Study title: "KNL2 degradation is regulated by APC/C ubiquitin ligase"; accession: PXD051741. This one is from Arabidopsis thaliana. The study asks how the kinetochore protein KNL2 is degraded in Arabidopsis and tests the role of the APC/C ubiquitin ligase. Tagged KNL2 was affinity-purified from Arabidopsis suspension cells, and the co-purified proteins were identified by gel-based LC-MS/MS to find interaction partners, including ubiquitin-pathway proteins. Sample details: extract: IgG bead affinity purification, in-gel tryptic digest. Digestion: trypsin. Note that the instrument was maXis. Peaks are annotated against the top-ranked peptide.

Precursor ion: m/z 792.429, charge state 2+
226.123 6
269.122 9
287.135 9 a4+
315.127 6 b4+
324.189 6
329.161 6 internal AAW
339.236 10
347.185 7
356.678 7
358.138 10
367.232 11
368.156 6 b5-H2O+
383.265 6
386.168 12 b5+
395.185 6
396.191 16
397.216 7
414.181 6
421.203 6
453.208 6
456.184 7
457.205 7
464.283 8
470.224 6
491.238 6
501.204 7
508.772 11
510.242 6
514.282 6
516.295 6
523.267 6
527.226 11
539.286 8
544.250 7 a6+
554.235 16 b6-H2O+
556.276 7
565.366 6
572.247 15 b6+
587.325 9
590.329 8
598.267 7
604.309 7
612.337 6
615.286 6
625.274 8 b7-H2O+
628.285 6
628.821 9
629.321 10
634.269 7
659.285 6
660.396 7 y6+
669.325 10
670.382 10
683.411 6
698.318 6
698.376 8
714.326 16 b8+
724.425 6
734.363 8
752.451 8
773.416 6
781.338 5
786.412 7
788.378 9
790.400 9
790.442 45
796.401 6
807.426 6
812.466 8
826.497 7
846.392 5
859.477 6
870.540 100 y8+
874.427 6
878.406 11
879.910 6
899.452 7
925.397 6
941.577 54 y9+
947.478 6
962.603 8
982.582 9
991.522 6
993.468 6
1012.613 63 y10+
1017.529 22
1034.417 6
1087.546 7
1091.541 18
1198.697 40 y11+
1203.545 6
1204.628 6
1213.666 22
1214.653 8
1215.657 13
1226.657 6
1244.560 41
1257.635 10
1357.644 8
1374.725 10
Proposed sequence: EGGAAWAAPLASITIR
Reliability: 90%
Monoisotopic mass: 1582.8467 Da
Intensity explained: 33%
Bonds covered: 6 of 15
Stretches of unproven order: E1-A4, P9-L10, A11-R16